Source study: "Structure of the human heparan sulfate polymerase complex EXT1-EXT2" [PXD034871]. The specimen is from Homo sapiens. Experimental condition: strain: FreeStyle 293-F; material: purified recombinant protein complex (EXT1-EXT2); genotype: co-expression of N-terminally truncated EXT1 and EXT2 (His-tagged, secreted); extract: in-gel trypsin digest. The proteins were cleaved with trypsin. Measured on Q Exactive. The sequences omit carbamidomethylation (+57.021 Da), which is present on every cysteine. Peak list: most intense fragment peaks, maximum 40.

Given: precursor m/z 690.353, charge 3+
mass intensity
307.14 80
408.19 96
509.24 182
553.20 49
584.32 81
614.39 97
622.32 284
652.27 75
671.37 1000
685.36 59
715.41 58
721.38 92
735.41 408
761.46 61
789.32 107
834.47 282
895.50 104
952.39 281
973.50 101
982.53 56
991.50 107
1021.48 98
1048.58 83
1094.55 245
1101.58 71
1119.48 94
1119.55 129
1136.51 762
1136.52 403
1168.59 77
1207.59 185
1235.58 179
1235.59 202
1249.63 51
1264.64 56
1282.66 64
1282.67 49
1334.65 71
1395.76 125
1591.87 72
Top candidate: ALYHVHNGEDVVLLTTCK (confidence 99%)
PTMs: only the fixed ones
Formula: C91H145N25O28S
Share of listed intensity explained: 45%
Cleavages seen: 10 of 17
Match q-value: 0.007
Source protein: Exostosin-1 (EXT1, Q16394)
Position in protein: 282-299
Species: Homo sapiens
Measured neutral mass: 2068.037 Da
Termini: one end was not made by the enzyme
Fragment ions: 1136.51 -> b10 | 735.41 -> y6 | 622.32 -> y5 | 834.47 -> y7 | 1207.59 -> a11 | 509.24 -> y4 | 1235.58 -> b11 | 1021.48 -> b9 | 408.19 -> y3 | 1119.48 -> b10-17 | 721.38 -> b6 | 1048.58 -> y9 | 584.32 -> b5 | 307.14 -> y2 | 1334.65 -> b12